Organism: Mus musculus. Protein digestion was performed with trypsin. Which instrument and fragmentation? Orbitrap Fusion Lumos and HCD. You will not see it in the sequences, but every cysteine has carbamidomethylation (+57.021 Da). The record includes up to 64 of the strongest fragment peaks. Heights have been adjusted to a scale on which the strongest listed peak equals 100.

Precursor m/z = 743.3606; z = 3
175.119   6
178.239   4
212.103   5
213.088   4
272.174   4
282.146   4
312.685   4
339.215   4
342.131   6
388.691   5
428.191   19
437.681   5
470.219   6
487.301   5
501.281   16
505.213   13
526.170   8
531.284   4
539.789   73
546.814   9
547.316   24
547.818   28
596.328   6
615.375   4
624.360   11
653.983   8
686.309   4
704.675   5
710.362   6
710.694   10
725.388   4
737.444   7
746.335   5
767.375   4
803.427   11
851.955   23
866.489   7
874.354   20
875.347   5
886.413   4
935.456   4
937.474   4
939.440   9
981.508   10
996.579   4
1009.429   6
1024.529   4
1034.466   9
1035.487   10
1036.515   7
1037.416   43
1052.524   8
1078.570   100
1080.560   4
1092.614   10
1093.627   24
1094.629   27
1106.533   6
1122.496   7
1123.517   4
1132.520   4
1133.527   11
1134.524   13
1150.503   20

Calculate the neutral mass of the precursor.
M = (m/z − 1.00728) × 3 = 2227.060 Da.

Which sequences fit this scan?
- DRSS[Phospho]PPPGYIPDELHQIAR, 85%
- DRS[Phospho]SPPPGYIPDELHQIAR, 10%
Positional isomers that this scan does not fully resolve.

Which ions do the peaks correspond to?
y1 at 175.119; y4 at 487.301; y5 at 624.360; y5²⁺ at 312.685; y6 at 737.444; y7 at 866.489; y8 at 981.508; y9 at 1078.570; y9²⁺ at 539.789; y10²⁺ at 596.328; y14²⁺ at 803.427; y15²⁺ at 851.955; y16²⁺ at 935.456; b4 at 526.170; b8 at 874.354; b8²⁺ at 437.681; b9 at 1037.416; b10 at 1150.503; b4-H3PO4 at 428.191; b8-H3PO4²⁺ at 388.691; b9-H3PO4 at 939.440; b9-H3PO4²⁺ at 470.219; b10-H3PO4 at 1052.524; prec-H3PO4³⁺ at 710.694; internal-PD at 213.088; internal-PDE at 342.131

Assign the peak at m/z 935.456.
m/z 935.456 is labelled y16²⁺, which refers to the last 16 residues (SPPPGYIPDELHQIAR), charge 2+.

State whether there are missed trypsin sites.
1; cleavage was missed after R2.

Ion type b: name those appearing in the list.
b4, b8, b9 and b10.